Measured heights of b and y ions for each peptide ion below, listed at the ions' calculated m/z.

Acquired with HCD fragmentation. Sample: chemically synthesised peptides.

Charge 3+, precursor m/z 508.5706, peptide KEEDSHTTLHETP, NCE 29
116.071	3	y1
217.118	100	y2
258.145	1	b2
346.161	2	y3
363.656	8	b6^2+
387.187	2	b3
414.180	2	b7^2+
464.704	3	b8^2+
502.214	12	b4
511.749	7	y9^2+
521.246	2	b9^2+
589.246	3	b5
589.775	24	b10^2+
633.784	4	y11^2+
654.297	35	b11^2+
697.352	3	y6
698.305	9	y12^2+
726.305	2	b6
798.399	6	y7
928.401	3	b8
1022.490	2	y9
1041.485	11	b9

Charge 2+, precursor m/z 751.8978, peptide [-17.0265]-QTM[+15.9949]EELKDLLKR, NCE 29
175.119	96	y1
213.087	9	b2
303.214	28	y2
360.122	42	b3
386.756	3	y6^2+
416.298	25	y3
443.298	14	y7^2+
489.165	55	b4
507.819	23	y8^2+
529.382	81	y4
572.340	16	y9^2+
618.208	47	b5
644.409	94	y5
645.858	17	y10^2+
696.382	3	y11^2+
731.292	9	b6
772.504	100	y6
885.588	68	y7
974.414	25	b8
1014.631	23	y8
1087.498	7	b9
1143.673	12	y9
1200.582	6	b10
1328.677	10	b11

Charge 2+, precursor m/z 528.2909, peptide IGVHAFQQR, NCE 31
171.113	6	b2
175.119	7	y1
270.181	2	b3
303.178	3	y2
393.704	100	y6^2+
407.240	9	b4
431.236	6	y3
443.238	10	y7^2+
471.749	33	y8^2+
478.277	8	b5
578.305	40	y4
625.346	1	b6
649.342	75	y5
786.401	36	y6
881.463	1	b8
885.469	3	y7

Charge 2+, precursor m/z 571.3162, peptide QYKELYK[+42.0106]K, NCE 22
147.113	54	y1
292.129	30	b2
317.218	44	y2
425.755	38	y6^2+
480.282	41	y3
498.263	28	b7^2+
507.287	28	y7^2+
593.366	46	y4
722.408	68	y5
825.414	32	b6
850.503	100	y6
995.520	39	b7

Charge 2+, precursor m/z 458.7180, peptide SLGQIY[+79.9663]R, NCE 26
175.119	3	y1
201.123	23	b2
258.145	3	b3
330.149	1	y4^2+
358.660	4	y5^2+
386.203	2	b4
415.202	4	y6^2+
418.149	11	y2
531.233	23	y3
659.291	3	y4
716.313	100	y5

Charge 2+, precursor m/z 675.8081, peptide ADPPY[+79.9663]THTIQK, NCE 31
147.113	2	y1
187.071	1	b2
275.171	3	y2
388.255	1	y3
489.303	1	y4
534.250	10	y8^2+
582.776	100	y9^2+
970.439	1	y7
1067.492	7	y8
1164.545	2	y9

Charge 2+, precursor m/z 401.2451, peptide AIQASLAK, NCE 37
147.113	53	y1
185.128	30	b2
209.637	1	y4^2+
218.150	100	y2
313.187	7	b3
331.234	30	y3
418.266	44	y4
471.256	8	b5
489.303	33	y5
617.362	20	y6